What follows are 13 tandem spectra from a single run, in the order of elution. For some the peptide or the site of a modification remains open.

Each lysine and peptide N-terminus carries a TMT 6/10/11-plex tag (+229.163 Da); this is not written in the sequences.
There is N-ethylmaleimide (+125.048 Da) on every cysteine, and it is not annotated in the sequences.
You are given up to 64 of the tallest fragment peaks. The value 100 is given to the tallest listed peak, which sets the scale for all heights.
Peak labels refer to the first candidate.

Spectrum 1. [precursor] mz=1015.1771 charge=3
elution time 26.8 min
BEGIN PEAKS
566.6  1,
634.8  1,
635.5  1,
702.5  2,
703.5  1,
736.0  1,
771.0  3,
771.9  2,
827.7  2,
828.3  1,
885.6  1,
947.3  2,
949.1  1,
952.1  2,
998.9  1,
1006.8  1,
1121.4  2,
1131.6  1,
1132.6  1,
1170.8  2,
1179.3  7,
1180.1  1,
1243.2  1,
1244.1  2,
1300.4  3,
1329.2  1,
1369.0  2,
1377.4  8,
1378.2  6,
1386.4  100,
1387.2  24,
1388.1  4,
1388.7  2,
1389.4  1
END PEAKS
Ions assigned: 702.5 (b2 +KD); 1179.3 (b17 2+); 1300.4 (b19 2+ +EL); 1386.4 (b21 2+ +GD); 1377.4 (b21-H2O 2+); 703.5 (b2 isotope)
Proposed sequence: KDAQMVHSN(deam)ALNEDTQDELGDPR with an M+1 precursor
Reliability: 30%
Alternatives: KDAQMVHSNALNEDTQDELGDPR with an M+2 precursor (prob. 20%); KDAQMVHSNALN(deam)EDTQDELGDPR with an M+1 precursor (prob. 10%); KDAQ(deam)MVHSNALNEDTQDELGDPR with an M+1 precursor (prob. 10%)
A deamidated peptide is hard to tell from a heavier isotope of the unmodified one.
Precursor neutral mass: 3042.509 Da (M+1 peak)

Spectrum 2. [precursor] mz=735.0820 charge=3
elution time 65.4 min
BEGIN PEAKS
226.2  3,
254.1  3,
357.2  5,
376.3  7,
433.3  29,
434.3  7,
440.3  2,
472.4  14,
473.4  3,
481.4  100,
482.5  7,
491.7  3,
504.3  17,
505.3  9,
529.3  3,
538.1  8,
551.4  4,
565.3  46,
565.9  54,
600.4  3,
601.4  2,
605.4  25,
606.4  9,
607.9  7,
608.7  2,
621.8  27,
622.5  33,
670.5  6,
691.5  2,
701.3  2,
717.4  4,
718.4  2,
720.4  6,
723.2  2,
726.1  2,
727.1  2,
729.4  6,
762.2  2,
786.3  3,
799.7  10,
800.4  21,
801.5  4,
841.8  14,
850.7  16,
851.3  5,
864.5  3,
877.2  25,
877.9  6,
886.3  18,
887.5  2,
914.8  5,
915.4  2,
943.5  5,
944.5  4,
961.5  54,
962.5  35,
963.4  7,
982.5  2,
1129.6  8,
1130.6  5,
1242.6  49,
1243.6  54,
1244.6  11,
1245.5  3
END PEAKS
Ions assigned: 376.3 (y1 +K); 504.3 (y2 +Q); 729.4 (y4 +QP); 800.4 (y5 +A)
Proposed sequence: TEVRSLGVESDAQPQK with an M+1 precursor
Reliability: 60%
Alternatives: none
Precursor neutral mass: 2202.224 Da (M+1 peak)

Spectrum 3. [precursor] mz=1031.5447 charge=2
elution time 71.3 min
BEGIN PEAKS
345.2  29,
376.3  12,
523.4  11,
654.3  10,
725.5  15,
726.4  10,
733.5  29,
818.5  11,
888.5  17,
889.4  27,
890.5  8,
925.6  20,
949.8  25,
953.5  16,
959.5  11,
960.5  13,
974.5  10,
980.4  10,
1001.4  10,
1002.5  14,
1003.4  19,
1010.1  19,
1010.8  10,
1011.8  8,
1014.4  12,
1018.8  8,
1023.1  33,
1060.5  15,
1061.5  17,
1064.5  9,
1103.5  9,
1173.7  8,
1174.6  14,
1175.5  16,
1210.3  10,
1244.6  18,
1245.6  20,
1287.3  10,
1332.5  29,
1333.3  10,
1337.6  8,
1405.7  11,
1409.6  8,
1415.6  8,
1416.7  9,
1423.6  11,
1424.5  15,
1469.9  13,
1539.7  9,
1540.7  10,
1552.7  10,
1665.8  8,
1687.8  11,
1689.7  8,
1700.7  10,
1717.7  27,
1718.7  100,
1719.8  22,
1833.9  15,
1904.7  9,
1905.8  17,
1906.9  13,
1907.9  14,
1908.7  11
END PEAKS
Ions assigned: 376.3 (y1 +K); 523.4 (y2 +F); 654.3 (y3 +M); 725.5 (y4 +A); 888.5 (y5 +Y); 959.5 (y6 +A); 1060.5 (y7 +T); 1173.7 (y8 +L); 1244.6 (y9 +A); 1415.6 (y11 +GN); 1717.7 (y14 +SQS); 345.2 (b1 +N(deam)); 818.5 (b6); 889.4 (b7 +A); 1002.5 (b8 +L); 1103.5 (b9 +T); 1174.6 (b10 +A); 1337.6 (b11 +Y); 1539.7 (b13 +AM); 974.5 (a8); 890.5 (b7 isotope); 1540.7 (b13 isotope)
Proposed sequence: N(deam)SQSGNALTAYAMFK
Reliability: 80%
Alternatives: NSQSGN(deam)ALTAYAMFK (prob. 15%)
Same sequence; the site is what is uncertain.
Precursor neutral mass: 2061.075 Da

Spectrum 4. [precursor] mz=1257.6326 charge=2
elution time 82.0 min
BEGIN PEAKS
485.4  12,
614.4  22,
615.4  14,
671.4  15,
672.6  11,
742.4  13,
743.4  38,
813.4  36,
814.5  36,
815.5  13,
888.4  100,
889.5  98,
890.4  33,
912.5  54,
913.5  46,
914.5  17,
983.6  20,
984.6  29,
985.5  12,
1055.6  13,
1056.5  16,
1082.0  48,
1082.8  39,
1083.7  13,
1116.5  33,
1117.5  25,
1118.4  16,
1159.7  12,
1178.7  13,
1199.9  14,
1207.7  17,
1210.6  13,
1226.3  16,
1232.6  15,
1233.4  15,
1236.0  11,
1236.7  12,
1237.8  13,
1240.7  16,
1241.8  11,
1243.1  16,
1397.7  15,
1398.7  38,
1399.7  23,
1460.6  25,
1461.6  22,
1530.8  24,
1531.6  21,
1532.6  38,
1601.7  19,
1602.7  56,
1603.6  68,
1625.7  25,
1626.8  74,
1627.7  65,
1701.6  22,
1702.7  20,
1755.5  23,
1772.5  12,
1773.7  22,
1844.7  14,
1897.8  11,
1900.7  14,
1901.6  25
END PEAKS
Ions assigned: 1117.5 (y11); 1232.6 (y12 +D); 1460.6 (y13 +C); 1531.6 (y14 +A); 1602.7 (y15 +A); 485.4 (b3 +LAA); 614.4 (b4 +E); 671.4 (b5 +G); 742.4 (b6 +A); 813.4 (b7 +A); 912.5 (b8 +V); 983.6 (b9 +A); 1397.7 (b12 +ACD); 1625.7 (b14 +LD); 1118.4 (y11 isotope); 1461.6 (y13 isotope); 1603.6 (y15 isotope)
Proposed sequence: LAAEGAAVAACDLDGAAAQ(deam)DTVR
Reliability: 45%
Alternatives: none
Precursor neutral mass: 2513.251 Da

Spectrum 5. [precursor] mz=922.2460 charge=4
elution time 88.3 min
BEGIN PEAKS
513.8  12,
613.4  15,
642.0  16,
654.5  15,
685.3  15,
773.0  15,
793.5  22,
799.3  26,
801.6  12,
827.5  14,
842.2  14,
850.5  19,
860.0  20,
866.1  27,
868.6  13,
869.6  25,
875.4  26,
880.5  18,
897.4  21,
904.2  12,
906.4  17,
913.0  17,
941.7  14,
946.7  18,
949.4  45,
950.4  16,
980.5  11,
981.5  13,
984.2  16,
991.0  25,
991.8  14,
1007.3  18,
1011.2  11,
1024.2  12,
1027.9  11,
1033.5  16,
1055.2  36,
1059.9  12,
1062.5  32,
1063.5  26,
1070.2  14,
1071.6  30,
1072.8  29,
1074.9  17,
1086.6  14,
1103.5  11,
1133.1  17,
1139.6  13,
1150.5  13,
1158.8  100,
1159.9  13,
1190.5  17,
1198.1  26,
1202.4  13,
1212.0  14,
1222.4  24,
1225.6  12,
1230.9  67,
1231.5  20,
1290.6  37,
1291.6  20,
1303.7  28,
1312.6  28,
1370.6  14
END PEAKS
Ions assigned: 980.5 (y8); 1158.8 (y19 2+); 1230.9 (y21 2+ +GS); 1312.6 (y22 2+ +Y); 793.5 (b5); 850.5 (b6 +G); 949.4 (b7 +V); 1062.5 (b8 +L); 1225.6 (b9 +Y); 941.7 (b16 2+); 991.0 (b17 2+ +V); 1198.1 (b19 2+ +GK); 950.4 (b7 isotope); 1063.5 (b8 isotope)
Proposed sequence: TPYSDGVLYGSPTAENVGKPTIIEITAYN(deam)R
Reliability: 45%
Alternatives: TPYSDGVLYGSPTAENVGKPTIIEITAYNR with an M+1 precursor (prob. 30%)
Precursor neutral mass: 3684.955 Da

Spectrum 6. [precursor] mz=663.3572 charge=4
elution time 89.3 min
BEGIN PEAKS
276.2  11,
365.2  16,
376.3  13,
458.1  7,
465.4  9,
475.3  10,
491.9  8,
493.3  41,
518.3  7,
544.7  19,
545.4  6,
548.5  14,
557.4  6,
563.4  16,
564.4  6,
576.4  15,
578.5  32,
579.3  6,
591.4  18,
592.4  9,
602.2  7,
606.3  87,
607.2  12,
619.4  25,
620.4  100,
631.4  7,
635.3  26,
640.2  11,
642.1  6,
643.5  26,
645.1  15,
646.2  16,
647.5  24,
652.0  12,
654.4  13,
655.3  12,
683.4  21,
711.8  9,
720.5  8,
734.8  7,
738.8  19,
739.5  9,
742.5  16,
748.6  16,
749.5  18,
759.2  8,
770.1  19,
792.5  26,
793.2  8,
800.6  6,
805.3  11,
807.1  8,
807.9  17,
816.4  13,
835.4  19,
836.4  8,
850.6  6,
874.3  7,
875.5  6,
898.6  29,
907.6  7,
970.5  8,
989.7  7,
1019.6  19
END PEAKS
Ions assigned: 276.2 (y2 +TR); 518.3 (y4 +IE); 742.5 (y6 +SH); 970.5 (y8 +DL); 635.3 (y12 2+); 683.4 (y13 2+ +P); 816.4 (y15 2+ +HT(fo)); 557.4 (b3 +LTL); 835.4 (b5 +YD); 1019.6 (b7 +IA); 643.5 (b9 2+ +HT(fo)); 805.3 (b13 2+); 898.6 (b15 2+ +AD); 989.7 (b17-H2O 2+); 606.3 (y11 2+ or y17 3+); 720.5 (b4 or b11 2+); 770.1 (b12 2+ or y21 3+); 836.4 (b5 isotope)
Proposed sequence: LTLYDIAHT(fo)PGVAADLSHIETR
Reliability: 90%
Alternatives: none
Molecular formula: C115[13C]4H189N30[15N]O37 | Calculated monoisotopic mass: 2649.3965 Da | Precursor neutral mass: 2649.400 Da | Order not shown by the fragments: L1-L3, Y4-D5, I6-A7, H8-T9, G11-A13, S17-H18, I19-E20, T21-R22

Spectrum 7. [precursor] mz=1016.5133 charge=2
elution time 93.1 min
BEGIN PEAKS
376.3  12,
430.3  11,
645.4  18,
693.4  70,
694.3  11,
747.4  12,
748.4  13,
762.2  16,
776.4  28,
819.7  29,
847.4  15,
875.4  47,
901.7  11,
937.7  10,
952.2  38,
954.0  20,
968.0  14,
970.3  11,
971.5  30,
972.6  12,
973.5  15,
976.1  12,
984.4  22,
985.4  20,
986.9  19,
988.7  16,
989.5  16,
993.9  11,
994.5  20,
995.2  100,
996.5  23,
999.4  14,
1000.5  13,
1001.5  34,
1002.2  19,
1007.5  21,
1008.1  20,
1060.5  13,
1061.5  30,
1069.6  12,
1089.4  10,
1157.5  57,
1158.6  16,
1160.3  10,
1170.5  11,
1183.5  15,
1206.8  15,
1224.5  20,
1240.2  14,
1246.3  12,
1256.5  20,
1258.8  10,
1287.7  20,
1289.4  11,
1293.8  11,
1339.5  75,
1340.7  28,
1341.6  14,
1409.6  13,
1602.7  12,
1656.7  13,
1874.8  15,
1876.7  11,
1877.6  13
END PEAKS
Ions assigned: 376.3 (y1 +K); 693.4 (y3 +WM); 971.5 (y5 +YD); 1157.5 (y6 +W); 1256.5 (y7 +V); 1602.7 (y10 +TNM); 430.3 (b2 +AE); 645.4 (b4 +TN); 776.4 (b5 +M); 875.4 (b6 +V); 1061.5 (b7 +W); 1224.5 (b8 +Y); 1339.5 (b9 +D); 1656.7 (b11 +WM); 748.4 (a5); 847.4 (a6); 1007.5 (precursor-H2O 2+); 972.6 (y5 isotope); 1158.6 (y6 isotope); 1340.7 (b9 isotope)
Proposed sequence: AETNMVWYDWMK
Reliability: 99%
Alternatives: none
Molecular formula: C88[13C]8H140N18[15N]2O24S2 | Calculated monoisotopic mass: 2031.0000 Da | Precursor neutral mass: 2031.012 Da | Order not shown by the fragments: A1-E2, T3-N4, W10-M11

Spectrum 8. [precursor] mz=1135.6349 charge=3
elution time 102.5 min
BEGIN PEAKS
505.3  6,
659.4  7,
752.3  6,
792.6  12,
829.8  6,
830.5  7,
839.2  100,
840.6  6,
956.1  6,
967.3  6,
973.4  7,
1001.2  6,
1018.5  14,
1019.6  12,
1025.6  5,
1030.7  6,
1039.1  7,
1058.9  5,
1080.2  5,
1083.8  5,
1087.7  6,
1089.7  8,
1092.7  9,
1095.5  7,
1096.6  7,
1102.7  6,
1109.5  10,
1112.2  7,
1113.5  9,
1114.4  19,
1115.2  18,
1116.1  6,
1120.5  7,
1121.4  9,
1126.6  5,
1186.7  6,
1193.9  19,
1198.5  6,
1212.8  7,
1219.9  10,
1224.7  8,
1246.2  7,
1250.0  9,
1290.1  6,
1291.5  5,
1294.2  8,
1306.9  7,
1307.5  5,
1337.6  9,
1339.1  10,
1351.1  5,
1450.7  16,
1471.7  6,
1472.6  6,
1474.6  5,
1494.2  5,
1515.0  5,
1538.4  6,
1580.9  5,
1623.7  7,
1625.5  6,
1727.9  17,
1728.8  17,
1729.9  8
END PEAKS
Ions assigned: 505.3 (y2 +EK); 792.6 (y5 +TAD); 1291.5 (y9); 1727.9 (y13); 1193.9 (y16 2+ +WKD); 1018.5 (b7); 839.2 (b10 2+ +WKD); 1121.4 (b15 2+); 1250.0 (b17 2+ +EQ); 1306.9 (b18 2+ +L); 1450.7 (b21 2+ +TAD); 1515.0 (b22 2+ +E); 1728.8 (y13 isotope)
Proposed sequence: SSRPVFDWKDPLILEEQLTADEK with an M+1 precursor
Reliability: 90%
Alternatives: none
Molecular formula: C146[13C]12H250N33[15N]3O46 | Calculated monoisotopic mass: 3402.8644 Da | Precursor neutral mass: 3403.883 Da (M+1 peak) | Order not shown by the fragments: S1-D7, W8-D10, P11-L14, E16-Q17, T19-D21

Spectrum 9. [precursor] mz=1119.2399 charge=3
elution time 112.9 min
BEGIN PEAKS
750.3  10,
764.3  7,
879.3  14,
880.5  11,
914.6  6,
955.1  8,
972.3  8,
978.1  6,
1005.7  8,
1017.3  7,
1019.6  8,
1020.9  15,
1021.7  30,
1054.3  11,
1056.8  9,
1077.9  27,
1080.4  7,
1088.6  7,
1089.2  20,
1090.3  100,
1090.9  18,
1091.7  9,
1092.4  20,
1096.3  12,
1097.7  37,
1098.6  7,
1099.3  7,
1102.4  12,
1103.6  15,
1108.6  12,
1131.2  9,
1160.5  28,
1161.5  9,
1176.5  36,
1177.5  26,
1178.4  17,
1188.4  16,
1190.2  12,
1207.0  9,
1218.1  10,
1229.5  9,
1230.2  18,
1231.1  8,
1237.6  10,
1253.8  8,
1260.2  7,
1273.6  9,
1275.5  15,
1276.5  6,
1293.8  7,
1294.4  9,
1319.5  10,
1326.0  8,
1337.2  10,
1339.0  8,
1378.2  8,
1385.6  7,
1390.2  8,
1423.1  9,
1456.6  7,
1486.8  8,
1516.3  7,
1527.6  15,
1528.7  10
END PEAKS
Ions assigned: 750.3 (y6); 879.3 (y7 +E); 1176.5 (y10 +PTV); 1275.5 (y11 +V); 914.6 (y16 2+); 1020.9 (y19 2+ +AAA); 1097.7 (y21 2+ +PG); 1207.0 (y23 2+ +AF); 1160.5 (b8); 1456.6 (b12); 1527.6 (b13 +A); 764.3 (b13 2+); 1090.3 (b19 2+); 1339.0 (b24 2+); 1486.8 (y13-H2O); 1378.2 (b25-H2O 2+); 1516.3 (b27-H2O 2+); 1161.5 (b8 isotope); 1177.5 (y10 isotope); 1276.5 (y11 isotope); 1528.7 (b13 isotope)
Proposed sequence: EEVPEEAFPGAAAPLLTQVPTVEAPEM(ox)MR with an M+1 precursor
Reliability: 40%
Alternatives: EEVPEEAFPGAAAPLLTQVPTVEAPEMM(ox)R with an M+1 precursor (prob. 40%); EEVPEEAFPGAAAPLLTQVPTVEAP(ox)EMMR with an M+1 precursor (prob. 10%)
Same sequence; the site is what is uncertain.
Precursor neutral mass: 3354.698 Da (M+1 peak)

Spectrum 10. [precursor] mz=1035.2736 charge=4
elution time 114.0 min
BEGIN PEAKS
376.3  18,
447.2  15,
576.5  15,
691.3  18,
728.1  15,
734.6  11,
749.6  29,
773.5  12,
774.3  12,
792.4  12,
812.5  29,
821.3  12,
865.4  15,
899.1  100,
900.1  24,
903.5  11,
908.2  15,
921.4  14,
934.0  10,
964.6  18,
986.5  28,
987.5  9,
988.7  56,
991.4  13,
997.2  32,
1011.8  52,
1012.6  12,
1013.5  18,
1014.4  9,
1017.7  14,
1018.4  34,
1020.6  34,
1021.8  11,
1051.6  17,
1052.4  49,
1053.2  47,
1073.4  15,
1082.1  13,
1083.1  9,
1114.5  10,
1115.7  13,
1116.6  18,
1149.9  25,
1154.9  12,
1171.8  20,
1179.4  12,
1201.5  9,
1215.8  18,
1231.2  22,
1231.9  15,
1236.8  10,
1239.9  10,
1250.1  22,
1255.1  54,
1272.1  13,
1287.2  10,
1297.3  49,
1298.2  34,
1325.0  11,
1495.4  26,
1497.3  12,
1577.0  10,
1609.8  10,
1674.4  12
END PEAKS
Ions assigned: 376.3 (y1 +K); 447.2 (y2 +A); 576.5 (y3 +E); 691.3 (y4 +D); 792.4 (y5 +T); 921.4 (y6 +E); 773.5 (y12 2+); 1018.4 (y16 2+); 1171.8 (y19 2+ +PPL); 1250.1 (y20 2+ +R); 1577.0 (y25 2+); 1051.6 (y25 3+); 986.5 (b7); 899.1 (b13 2+); 1052.4 (b16 2+ +PPL); 1215.8 (b19 2+ +PDN); 1297.3 (b20 2+ +Y); 1495.4 (b24 2+); 1609.8 (b26 2+ +DL); 903.5 (y6-H2O); 987.5 (b7 isotope)
Proposed sequence: N(deam)GEVLGWPENQWRPPLPDNYPEGIDLETDEAK
Reliability: 80%
Alternatives: none
Precursor neutral mass: 4137.065 Da

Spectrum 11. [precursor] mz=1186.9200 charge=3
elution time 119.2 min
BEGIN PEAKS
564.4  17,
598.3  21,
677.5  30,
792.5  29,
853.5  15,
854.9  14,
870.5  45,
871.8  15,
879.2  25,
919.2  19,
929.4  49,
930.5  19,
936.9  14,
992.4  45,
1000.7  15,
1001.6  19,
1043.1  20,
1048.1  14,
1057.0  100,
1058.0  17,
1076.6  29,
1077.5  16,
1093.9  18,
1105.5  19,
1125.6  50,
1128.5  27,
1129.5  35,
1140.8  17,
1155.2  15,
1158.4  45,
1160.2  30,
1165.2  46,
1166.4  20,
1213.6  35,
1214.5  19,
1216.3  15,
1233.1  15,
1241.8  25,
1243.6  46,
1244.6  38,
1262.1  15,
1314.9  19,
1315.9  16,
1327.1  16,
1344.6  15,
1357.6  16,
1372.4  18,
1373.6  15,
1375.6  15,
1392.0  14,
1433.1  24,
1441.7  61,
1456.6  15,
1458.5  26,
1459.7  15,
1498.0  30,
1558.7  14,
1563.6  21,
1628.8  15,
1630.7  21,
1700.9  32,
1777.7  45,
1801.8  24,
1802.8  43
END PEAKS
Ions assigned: 564.4 (y3 +MGK); 677.5 (y4 +I); 792.5 (y5 +D); 929.4 (y6 +H); 1076.6 (y7 +F); 1213.6 (y8 +H); 1344.6 (y9 +M); 1558.7 (y11 +VN(deam)); 1093.9 (y17 2+); 1158.4 (y18 2+ +E); 1216.3 (y19 2+ +D); 1128.5 (b8); 1243.6 (b9 +D); 1801.8 (b14); 1441.7 (b23 2+); 1233.1 (b20-H2O 2+); 936.9 (y14 2+ or y22 3+); 1563.6 (b25 2+ or y25 2+); 930.5 (y6 isotope); 1077.5 (y7 isotope); 1214.5 (y8 isotope); 1244.6 (b9 isotope)
Proposed sequence: GFGFITFEDEQSVDQAVN(deam)MHFHDIMGK
Reliability: 45%
Alternatives: GFGFITFEDEQSVDQAVNMHFHDIMGK with an M+1 precursor (prob. 35%); GFGFITFEDEQSVDQ(deam)AVNMHFHDIMGK (prob. 5%)
A deamidated peptide is hard to tell from a heavier isotope of the unmodified one.
Precursor neutral mass: 3557.738 Da

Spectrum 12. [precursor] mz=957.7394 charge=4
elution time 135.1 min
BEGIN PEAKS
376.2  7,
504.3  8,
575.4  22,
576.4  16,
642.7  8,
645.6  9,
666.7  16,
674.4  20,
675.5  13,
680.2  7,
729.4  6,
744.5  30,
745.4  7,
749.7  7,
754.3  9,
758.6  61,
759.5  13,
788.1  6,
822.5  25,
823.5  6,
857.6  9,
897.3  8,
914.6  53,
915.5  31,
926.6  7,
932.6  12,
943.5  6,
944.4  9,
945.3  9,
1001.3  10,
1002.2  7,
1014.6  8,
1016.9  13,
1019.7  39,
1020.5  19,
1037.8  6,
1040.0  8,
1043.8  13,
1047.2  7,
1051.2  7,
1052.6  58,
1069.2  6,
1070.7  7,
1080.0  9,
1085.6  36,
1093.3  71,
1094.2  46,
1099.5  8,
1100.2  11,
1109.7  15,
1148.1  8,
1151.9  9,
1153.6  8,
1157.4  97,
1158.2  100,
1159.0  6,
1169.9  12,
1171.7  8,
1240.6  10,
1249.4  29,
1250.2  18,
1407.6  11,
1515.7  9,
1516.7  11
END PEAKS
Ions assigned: 376.2 (y1 +K); 504.3 (y2 +Q); 575.4 (y3 +A); 674.4 (y4 +V); 666.7 (y10 2+); 1515.7 (y12 +PS); 758.6 (y12 2+); 822.5 (y13 2+ +Q); 1001.3 (y16 2+ +PLF); 1037.8 (y25 3+); 744.5 (b10 2+); 857.6 (b12 2+ +PE); 914.6 (b13 2+ +N); 1019.7 (b15 2+ +PL); 1093.3 (b16 2+ +F); 1157.4 (b17 2+ +Q); 1249.4 (b19 2+ +PS); 1148.1 (b17-H2O 2+); 1240.6 (b19-NH3 2+ or b19-H2O 2+)
Proposed sequence: FILDGWHEMEPENPLFQPSPSMN(deam)NLVAQK
Reliability: 50%
Alternatives: FILDGWHEMEPENPLFQPSPSMNN(deam)LVAQK (prob. 40%); FILDGWHEMEPENPLFQPSPSMNNLVAQ(deam)K (prob. 5%)
Same sequence; the site is what is uncertain.
Precursor neutral mass: 3826.928 Da

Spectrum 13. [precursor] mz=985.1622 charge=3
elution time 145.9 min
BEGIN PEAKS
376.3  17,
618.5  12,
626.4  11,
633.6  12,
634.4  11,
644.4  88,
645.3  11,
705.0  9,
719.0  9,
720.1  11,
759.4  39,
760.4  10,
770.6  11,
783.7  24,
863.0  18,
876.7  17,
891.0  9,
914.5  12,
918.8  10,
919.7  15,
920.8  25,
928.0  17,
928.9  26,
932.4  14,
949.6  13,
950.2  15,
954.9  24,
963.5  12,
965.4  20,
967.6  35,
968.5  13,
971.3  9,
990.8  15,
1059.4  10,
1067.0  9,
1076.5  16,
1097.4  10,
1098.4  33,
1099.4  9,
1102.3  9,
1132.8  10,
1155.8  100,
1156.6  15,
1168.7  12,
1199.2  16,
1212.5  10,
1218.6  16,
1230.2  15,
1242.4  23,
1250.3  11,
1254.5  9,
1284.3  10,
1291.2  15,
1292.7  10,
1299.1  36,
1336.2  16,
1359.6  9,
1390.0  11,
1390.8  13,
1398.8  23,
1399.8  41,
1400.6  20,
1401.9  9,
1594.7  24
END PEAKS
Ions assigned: 644.4 (y6); 759.4 (y7 +D); 783.7 (y14 2+); 918.8 (y17 2+ +AAE); 1076.5 (y19 2+ +SC); 1168.7 (y21 2+ +AL); 1299.1 (y23 2+ +LF); 618.5 (b3 +QLF); 863.0 (b13 2+); 928.9 (b14 2+ +M); 1155.8 (b18 2+); 1284.3 (b21 2+ +LSG); 626.4 (y6-H2O); 967.6 (y9-H2O); 1098.4 (y10 or b17 2+); 1212.5 (b19 2+ or y11-NH3); 645.3 (y6 isotope); 760.4 (y7 isotope); 968.5 (y9-H2O isotope)
Proposed sequence: QLFALSCAAEEQGMLPEDLSGVIR and a sodium ion in place of a proton (+21.982 Da), position not fixed by the fragments
Reliability: 40%
Alternatives: none
Precursor neutral mass: 2952.465 Da

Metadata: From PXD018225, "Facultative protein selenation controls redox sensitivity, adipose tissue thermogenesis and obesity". The analysed material came from Mus musculus. Tissue homogenized with TCEP and iodoacetamide or NEM alkylation, LysC/trypsin digestion, C18 SPE; nanoLC C18 180 min gradient, data-dependent MS/MS on Orbitrap (Fusion/Velos), some experiments with TMT SPS-MS3 quantitation. Digestion of the proteins employed trypsin. The spectra come from LTQ Orbitrap Velos, and fragmentation was by CID. The fragment scans are low resolution (about ±0.5 m/z).